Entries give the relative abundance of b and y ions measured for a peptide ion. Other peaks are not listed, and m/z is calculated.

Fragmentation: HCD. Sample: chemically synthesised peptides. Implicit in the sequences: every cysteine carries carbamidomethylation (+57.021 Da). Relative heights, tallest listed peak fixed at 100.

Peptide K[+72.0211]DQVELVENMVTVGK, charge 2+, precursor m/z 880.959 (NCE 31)
(147.113, 39) y1,(204.134, 66) y2,
(303.203, 11) y3,(316.150, 68) b2,
(404.250, 65) y4,(444.209, 100) b3,
(503.319, 22) y5,(543.277, 36) b4,
(545.302, 1) y10++,(672.320, 16) b5,
(679.337, 40) b11++,(748.402, 21) y7,
(785.404, 13) b6,(877.445, 29) y8,
(884.472, 2) b7,(976.513, 31) y9,
(1089.597, 25) y10,(1127.558, 7) b9,
(1218.640, 42) y11,(1317.708, 29) y12,
(1357.667, 45) b11,(1445.767, 2) y13,
(1560.794, 2) y14

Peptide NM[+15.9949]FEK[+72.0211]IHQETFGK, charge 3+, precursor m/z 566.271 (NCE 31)
(147.113, 100) y1,(176.105, 2) y3++,
(204.134, 28) y2,(262.086, 30) b2,
(351.203, 9) y3,(355.179, 4) y6++,
(423.709, 14) y7++,(452.250, 16) y4,
(480.251, 4) y8++,(538.197, 1) b4,
(558.761, 6) b8++,(580.309, 26) y9++,
(644.830, 36) y10++,(709.352, 19) y6,
(718.364, 61) y11++,(738.313, 1) b5,
(791.882, 5) y12++,(846.410, 27) y7,
(851.397, 1) b6,(959.495, 12) y8,
(1245.557, 3) b9,(1288.653, 1) y10

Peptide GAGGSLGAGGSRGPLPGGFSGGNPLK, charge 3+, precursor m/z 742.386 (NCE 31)
(129.066, 14) b2,(147.113, 100) y1,
(186.087, 28) b3,(243.109, 9) b4,
(443.225, 33) b6,(541.771, 2) b14++,
(571.283, 33) b8,(598.313, 15) b15++,
(628.305, 29) b9,(649.349, 4) y14++,
(672.367, 4) y7,(675.350, 3) b17++,
(703.860, 10) b18++,(777.395, 13) b19++,
(827.937, 12) y18++,(849.421, 19) b21++,
(863.455, 21) y19++,(876.457, 19) y9,
(983.480, 2) b24++,(992.024, 4) y22++,
(1082.534, 1) b14,(1195.618, 11) b15

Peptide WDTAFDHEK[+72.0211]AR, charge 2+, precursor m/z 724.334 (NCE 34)
(175.119, 35) y1,(246.156, 13) y2,
(302.114, 39) b2,(356.690, 23) y5++,
(403.161, 27) b3,(414.204, 7) y6++,
(446.272, 29) y3,(474.198, 6) b4,
(487.738, 34) y7++,(523.257, 27) y8++,
(573.781, 57) y9++,(575.315, 44) y4,
(631.294, 28) y10++,(712.374, 100) y5,
(827.401, 74) y6,(974.469, 99) y7,
(1002.395, 6) b8,(1045.506, 54) y8,
(1146.554, 47) y9,(1261.581, 36) y10

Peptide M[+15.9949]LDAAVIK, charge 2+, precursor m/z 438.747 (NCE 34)
(147.113, 100) y1,(260.197, 63) y2,
(261.127, 13) b2,(359.265, 22) y3,
(376.154, 11) b3,(430.302, 12) y4,
(501.340, 21) y5,(518.228, 7) b5,
(616.366, 44) y6,(729.451, 15) y7

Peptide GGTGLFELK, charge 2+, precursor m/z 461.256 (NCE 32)
(115.050, 19) b2,(147.113, 95) y1,
(216.098, 14) b3,(260.197, 100) y2,
(268.658, 4) y4++,(273.119, 5) b4,
(325.200, 10) y5++,(386.203, 5) b5,
(389.239, 18) y3,(536.308, 85) y4,
(649.392, 39) y5,(706.413, 73) y6,
(775.398, 2) b8,(807.461, 4) y7